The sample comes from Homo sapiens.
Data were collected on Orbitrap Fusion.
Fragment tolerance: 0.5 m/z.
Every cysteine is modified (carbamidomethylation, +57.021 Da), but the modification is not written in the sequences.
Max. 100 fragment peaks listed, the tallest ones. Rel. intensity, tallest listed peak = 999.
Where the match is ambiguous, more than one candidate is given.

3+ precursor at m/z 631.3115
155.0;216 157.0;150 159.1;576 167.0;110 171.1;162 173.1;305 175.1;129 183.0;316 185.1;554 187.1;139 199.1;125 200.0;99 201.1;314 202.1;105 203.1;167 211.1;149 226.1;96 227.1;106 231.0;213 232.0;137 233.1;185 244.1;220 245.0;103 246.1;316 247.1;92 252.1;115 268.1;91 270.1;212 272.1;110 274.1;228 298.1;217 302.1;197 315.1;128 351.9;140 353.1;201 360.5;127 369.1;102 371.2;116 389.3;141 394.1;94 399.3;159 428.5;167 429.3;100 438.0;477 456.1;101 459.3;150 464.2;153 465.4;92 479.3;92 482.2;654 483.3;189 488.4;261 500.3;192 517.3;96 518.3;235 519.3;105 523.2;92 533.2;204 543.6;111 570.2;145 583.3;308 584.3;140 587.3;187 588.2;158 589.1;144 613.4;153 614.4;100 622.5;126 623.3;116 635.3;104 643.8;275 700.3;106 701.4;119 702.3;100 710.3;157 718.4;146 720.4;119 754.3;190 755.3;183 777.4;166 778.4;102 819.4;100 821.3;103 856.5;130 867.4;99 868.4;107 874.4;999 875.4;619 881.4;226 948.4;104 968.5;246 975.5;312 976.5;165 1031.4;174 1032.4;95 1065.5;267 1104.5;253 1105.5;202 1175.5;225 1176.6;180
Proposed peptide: LSSWDQAETPGHTPSLR[Label:13C(6)15N(4)]
Confidence: confident, 99%
Runners-up: none
Elemental formula: C75[13C]6H124N20[15N]4O28 | Calculated mass: 1890.9100 Da | Matched intensity: 44% | Bond coverage: 12 of 16 | Protein: Splicing factor 3B subunit 1 (SF3B1, O75533) | Position in protein: 215-231 | Species: Homo sapiens | Neutral mass: 1890.913 Da | Order taken from the database: L1-S2, S3-Q6
Fragment matches:
y_8: 874.4
y_4: 482.2
y_8+i: 875.4
W immonium: 159.1
y_1: 185.1
y_8^2: 438.0
b_2-H2O: 183.0
b_2: 201.1
y_9: 975.5
y_5: 583.3
a_2: 173.1
y_9^2: 488.4
y_10: 1104.5
y_11: 1175.5
y_2: 298.1
b_3-H2O: 270.1
y_10+i: 1105.5
b_14^2: 754.3
y_4+i: 483.3
y_11+i: 1176.6
y_7: 777.4
y_9+i: 976.5
y_4-H2O: 464.2
b_8^2: 459.3
y_5+i: 584.3
y_6: 720.4
y_7+i: 778.4